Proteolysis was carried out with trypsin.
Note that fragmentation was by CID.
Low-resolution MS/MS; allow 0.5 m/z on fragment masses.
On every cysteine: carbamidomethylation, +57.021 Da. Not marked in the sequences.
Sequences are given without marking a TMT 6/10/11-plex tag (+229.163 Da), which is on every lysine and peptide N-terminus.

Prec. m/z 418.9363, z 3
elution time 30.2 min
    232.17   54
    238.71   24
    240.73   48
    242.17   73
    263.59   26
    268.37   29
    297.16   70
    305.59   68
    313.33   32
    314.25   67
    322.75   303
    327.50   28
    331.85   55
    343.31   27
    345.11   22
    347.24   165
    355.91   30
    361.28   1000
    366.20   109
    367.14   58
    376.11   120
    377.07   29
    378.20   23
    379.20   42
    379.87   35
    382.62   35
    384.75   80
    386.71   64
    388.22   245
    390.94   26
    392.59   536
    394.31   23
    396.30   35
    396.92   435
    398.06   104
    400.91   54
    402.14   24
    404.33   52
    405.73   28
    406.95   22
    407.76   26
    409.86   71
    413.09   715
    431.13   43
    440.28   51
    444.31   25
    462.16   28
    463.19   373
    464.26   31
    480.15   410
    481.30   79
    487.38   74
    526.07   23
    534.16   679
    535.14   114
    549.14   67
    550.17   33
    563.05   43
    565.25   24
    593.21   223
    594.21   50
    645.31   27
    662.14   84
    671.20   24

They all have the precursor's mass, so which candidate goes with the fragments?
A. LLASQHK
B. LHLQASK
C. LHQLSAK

B

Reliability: 99%
Peak annotations:
361.28,b_4++
413.09,precursor-H2O+++
534.16,y_3
396.92,b_5++
480.15,b_2
463.19,y_2
388.22,y_5++
593.21,b_3
376.11,y_1
535.14,y_3 iso1
662.14,y_4
481.30,b_2 iso1
594.21,b_3 iso1
464.26,y_2 iso1
377.07,y_1 iso1
462.16,b_2-H2O
565.25,a_3